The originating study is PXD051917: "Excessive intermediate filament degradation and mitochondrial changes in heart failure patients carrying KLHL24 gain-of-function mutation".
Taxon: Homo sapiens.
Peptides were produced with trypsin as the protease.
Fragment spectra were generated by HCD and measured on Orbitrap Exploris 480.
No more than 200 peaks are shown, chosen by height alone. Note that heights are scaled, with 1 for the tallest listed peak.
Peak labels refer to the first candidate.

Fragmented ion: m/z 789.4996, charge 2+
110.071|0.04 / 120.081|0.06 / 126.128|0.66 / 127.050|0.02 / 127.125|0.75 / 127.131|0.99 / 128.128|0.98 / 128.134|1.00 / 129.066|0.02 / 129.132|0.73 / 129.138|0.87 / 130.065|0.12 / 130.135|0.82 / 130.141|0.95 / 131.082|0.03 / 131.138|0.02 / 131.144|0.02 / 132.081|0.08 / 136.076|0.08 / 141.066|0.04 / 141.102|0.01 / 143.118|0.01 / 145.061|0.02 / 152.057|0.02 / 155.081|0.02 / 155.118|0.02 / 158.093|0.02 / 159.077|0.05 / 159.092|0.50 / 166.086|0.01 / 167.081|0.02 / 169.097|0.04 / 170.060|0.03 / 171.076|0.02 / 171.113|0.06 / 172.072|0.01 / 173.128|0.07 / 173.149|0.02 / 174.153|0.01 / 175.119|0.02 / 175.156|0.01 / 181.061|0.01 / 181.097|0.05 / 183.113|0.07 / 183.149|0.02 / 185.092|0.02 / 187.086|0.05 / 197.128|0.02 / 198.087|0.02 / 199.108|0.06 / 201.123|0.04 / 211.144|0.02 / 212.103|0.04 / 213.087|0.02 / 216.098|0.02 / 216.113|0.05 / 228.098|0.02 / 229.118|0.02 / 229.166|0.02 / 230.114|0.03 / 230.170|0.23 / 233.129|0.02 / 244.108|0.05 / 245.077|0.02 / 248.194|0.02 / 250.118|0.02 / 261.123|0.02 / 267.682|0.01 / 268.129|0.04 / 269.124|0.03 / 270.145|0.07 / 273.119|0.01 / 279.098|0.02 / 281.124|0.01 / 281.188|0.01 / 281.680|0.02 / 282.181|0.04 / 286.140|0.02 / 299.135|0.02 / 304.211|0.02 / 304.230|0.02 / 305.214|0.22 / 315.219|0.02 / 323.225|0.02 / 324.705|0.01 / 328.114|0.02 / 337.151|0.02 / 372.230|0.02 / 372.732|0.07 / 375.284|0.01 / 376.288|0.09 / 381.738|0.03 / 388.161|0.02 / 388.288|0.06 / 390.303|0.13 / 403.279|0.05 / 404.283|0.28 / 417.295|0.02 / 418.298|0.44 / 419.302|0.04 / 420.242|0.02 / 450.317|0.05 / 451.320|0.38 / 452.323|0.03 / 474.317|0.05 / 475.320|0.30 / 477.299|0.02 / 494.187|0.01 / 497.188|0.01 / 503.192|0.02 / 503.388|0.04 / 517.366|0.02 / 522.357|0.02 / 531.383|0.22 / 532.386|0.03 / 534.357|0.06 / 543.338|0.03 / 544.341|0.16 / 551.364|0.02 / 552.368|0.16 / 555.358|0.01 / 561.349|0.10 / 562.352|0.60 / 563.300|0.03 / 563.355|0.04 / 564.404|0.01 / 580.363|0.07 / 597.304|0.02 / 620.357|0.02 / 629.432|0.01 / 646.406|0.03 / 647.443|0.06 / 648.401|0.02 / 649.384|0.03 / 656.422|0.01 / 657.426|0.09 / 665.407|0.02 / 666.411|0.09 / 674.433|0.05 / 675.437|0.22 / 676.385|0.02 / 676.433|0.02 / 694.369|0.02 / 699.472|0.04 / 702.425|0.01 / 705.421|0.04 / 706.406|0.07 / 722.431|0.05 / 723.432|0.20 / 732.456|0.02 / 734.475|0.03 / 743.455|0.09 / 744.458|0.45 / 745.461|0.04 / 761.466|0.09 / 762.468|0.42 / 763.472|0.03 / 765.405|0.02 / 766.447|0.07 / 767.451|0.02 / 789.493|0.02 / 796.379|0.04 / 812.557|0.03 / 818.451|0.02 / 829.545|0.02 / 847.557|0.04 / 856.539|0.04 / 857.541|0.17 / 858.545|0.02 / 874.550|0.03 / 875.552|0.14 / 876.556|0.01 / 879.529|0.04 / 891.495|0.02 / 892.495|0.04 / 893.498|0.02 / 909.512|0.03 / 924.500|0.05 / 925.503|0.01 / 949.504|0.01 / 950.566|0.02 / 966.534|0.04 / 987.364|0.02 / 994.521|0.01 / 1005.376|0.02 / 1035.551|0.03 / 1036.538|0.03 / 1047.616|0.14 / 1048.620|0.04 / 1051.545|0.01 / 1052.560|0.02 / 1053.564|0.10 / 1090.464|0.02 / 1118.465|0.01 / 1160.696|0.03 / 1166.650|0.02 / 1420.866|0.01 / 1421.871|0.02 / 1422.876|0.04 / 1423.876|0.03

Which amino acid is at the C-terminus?
Lysine, K.

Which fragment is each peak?
y1 = 451.32 | y2 = 580.36 | y3 = 766.45 | y4 = 879.53 | y5 = 950.57 | y6 = 1047.62 | y7 = 1160.70 | b1 = 418.30 | b2 = 531.38 | b4 = 699.47 | b5 = 812.56 | y2-H2O = 562.35 | a1 = 390.30 | a2 = 503.39 | internal IPA = 282.18 | internal PALWE = 597.30 | Imm-W = 159.09 | tag ion = 305.21 | reporter ion = 126.13 | reporter ion = 127.13 | reporter ion = 127.13 | reporter ion = 128.13 | reporter ion = 128.13 | reporter ion = 129.13 | reporter ion = 129.14 | reporter ion = 130.14 | reporter ion = 130.14 | reporter ion = 131.14 | reporter ion = 131.14 | b1 13C = 419.30 | y1 13C = 452.32 | b2 13C = 532.39 | y2-H2O 13C = 563.36 | y3 13C = 767.45 | y6 13C = 1048.62

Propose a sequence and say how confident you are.
[TMTpro]-LIPALWEK[TMTpro] (99%)

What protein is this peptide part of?
Pyroglutamyl-peptidase 1 (PGPEP1, Q9NXJ5), residues 57 to 64.

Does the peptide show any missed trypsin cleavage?
Missed cleavages: none.